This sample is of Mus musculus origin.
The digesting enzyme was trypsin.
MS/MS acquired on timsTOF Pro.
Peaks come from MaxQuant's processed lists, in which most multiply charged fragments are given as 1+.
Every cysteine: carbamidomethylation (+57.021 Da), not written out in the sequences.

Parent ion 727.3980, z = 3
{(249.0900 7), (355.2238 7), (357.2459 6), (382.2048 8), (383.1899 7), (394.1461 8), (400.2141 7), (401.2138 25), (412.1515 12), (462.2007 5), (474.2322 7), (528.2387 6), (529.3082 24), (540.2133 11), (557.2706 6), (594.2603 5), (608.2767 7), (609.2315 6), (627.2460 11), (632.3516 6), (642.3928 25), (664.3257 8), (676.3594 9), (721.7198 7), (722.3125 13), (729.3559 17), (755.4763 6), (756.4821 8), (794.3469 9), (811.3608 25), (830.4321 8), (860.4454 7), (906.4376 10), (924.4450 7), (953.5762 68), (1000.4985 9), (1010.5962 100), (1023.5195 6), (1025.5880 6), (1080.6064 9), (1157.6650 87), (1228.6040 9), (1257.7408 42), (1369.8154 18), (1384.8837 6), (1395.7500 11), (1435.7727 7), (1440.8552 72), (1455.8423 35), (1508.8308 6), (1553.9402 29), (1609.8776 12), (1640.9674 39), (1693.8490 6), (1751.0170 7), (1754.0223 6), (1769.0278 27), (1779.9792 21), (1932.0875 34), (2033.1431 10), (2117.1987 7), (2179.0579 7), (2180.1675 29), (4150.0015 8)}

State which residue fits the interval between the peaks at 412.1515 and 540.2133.
Observed 128.0618, residue mass 128.0586, matched to glutamine (Q).

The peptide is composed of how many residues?
19 residues in total.

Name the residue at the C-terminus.
The residue is arginine (R).

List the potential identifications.
M(+15.99)TYQSIAIVFGPTLLKPER 0.99

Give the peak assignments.
249.0900 (b2) | 394.1461 (b3-H2O) | 401.2138 (y3) | 412.1515 (b3) | 529.3082 (y4) | 540.2133 (b4) | 609.2315 (b5-H2O) | 627.2460 (b5) | 642.3928 (y5) | 721.7198 (p-NH3 3+) | 722.3125 (b6-H2O) | 755.4763 (y6) | 811.3608 (b7) | 860.4454 (b8-CH4SO) | 906.4376 (b8-H2O) | 924.4450 (b8) | 953.5762 (y8) | 1010.5962 (y9) | 1023.5195 (b9) | 1157.6650 (y10) | 1369.8154 (y12) | 1440.8552 (y13) | 1553.9402 (y14) | 1640.9674 (y15) | 1751.0170 (y16-H2O) | 1769.0278 (y16) | 1779.9792 (b16) | 1932.0875 (y17) | 2033.1431 (y18) | 2180.1675 (p)

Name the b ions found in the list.
b2, b3, b4, b5, b7, b8, b9 and b16.

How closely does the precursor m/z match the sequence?
With a calculated m/z of 727.3976, the error comes to +0.5 ppm.